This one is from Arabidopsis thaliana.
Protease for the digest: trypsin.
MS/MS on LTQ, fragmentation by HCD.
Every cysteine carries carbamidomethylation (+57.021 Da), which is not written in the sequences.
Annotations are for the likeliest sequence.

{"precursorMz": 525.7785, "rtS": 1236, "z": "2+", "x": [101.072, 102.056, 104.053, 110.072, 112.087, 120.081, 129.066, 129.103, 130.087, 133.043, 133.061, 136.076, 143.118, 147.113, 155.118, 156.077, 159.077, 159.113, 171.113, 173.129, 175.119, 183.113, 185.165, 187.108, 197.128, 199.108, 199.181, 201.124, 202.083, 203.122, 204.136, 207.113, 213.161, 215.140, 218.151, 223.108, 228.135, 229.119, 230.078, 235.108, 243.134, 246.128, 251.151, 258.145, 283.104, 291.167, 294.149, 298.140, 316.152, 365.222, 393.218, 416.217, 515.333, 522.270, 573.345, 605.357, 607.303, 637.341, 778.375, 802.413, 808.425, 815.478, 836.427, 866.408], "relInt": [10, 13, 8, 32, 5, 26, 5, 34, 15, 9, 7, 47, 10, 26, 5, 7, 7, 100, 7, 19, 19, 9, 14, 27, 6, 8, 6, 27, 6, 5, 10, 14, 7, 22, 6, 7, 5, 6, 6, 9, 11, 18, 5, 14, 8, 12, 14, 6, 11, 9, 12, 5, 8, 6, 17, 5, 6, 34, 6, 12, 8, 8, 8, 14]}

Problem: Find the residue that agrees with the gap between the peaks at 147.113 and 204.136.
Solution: A residue mass of 57.021, that of glycine (G), matches the observed gap of 57.023.

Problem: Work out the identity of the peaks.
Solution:
mz,ion
147.113,y1
204.136,y2
291.167,y3
808.425,y7
243.134,b2
129.103,y1-H2O
130.087,y1-NH3
187.108,y2-NH3
215.140,a2
101.072,imm. Q
102.056,imm. E
120.081,imm. F

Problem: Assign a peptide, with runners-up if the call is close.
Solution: LEEQFISGK
Confidence: 98%
Could also be: -

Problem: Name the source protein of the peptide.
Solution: Ubiquitin carboxyl-terminal hydrolase 8 (UBP8, Q9C585), residues 562 to 570; the same sequence is also encoded elsewhere (other genes: 3).

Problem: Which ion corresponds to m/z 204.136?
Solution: Peak m/z 204.136 -> y2: the last 2 residues (GK), charge 1+.

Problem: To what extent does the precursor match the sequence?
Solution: The theoretical m/z is 525.7769, which gives an error of +3.0 ppm.